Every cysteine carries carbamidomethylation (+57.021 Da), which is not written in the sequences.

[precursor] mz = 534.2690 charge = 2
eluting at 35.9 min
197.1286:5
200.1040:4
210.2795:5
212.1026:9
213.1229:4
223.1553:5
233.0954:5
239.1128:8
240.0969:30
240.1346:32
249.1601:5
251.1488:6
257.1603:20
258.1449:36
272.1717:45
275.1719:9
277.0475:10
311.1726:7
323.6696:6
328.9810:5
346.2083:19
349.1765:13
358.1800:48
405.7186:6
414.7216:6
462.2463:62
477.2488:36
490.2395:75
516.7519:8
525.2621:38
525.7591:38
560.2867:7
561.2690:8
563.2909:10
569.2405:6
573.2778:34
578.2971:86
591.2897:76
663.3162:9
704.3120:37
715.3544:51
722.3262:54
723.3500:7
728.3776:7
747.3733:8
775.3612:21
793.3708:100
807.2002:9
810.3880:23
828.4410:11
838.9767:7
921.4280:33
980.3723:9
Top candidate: (-17.03)-QQLHTMAQK
Confidence: very high, 99%
Monoisotopic mass: 1066.5230 Da
Intensity explained: 82%
Backbone bonds with an ion: 7 of 8
Taxon: Homo sapiens
Precursor neutral mass: 1066.523 Da
Ions assigned: [(200.1040, "internal AQ"), (212.1026, "a2"), (223.1553, "internal LH-CO"), (233.0954, "internal TM"), (239.1128, "internal HT"), (240.0969, "b2"), (251.1488, "internal LH"), (257.1603, "y2-H2O"), (258.1449, "y2-NH3"), (275.1719, "y2"), (346.2083, "y3"), (349.1765, "y6-H2O++"), (358.1800, "y6++"), (405.7186, "y7-H2O++"), (414.7216, "y7++"), (462.2463, "a4"), (477.2488, "y4"), (490.2395, "b4"), (525.2621, "precursor-H2O++"), (525.7591, "precursor-NH3++"), (560.2867, "y5-H2O"), (561.2690, "y5-NH3"), (563.2909, "a5"), (573.2778, "b5-H2O"), (578.2971, "y5"), (591.2897, "b5"), (704.3120, "b6-H2O"), (715.3544, "y6"), (722.3262, "b6"), (775.3612, "b7-H2O"), (793.3708, "b7"), (828.4410, "y7"), (921.4280, "b8")]

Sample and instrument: The sample comes from Homo sapiens. Sample conditions: run type: fraction series; material: cell lysate tryptic digest; method: 2D SCX-RP UHPLC-MS/MS, long gradients; fraction: SCX 20 mM salt step. Proteolysis was carried out with trypsin. The experiment used HCD for fragmentation.